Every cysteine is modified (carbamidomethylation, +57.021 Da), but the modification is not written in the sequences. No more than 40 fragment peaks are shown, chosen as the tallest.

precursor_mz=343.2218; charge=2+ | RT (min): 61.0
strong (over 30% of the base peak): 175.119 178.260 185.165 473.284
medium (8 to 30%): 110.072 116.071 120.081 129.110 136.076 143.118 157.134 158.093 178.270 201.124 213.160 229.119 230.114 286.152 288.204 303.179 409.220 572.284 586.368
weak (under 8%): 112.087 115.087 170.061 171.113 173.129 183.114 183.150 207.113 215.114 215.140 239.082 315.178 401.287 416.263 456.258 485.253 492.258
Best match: VLGLAGR (very strong)
Mods: none | Molecular formula: C30H56N10O8 | Calculated monoisotopic mass: 684.4283 Da | Precursor mass error: +1.1 ppm | Share of listed intensity explained: 55% | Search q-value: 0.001 | From protein: Sensory box/GGDEF family protein (RHE_CH02277, Q2K7X9) | Taxon: Rhizobium etli
Interpreted peaks:
473.28 → y5
175.12 → y1
185.17 → a2
586.37 → y6
158.09 → y1-NH3
286.15 → y3-NH3
303.18 → y3
213.16 → b2
143.12 → int. LG-CO
215.11 → y2-NH3
112.09 → imm(R-NH3)
171.11 → int. LG
456.26 → y5-NH3
416.26 → y4

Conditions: organism=Rhizobium etli CFN 42. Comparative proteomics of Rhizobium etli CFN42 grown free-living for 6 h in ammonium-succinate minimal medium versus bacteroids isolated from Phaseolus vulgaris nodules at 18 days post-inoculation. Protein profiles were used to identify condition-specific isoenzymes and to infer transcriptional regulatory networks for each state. Cells lysed in urea/CHAPS, reduced, alkylated with IAA, ethanol-precipitated, lysines chemically acetylated, trypsin-digested, SDC removed; nano-LC-MS/MS on Orbitrap, MaxQuant label-free identification. Sample conditions: strain: CFN42; material: free-living cells; setting: free-living culture; time: 6 h growth; medium: minimal medium with ammonium chloride and succinate. Proteins were proteolysed with trypsin. Fragment spectra were generated by HCD and measured on LTQ.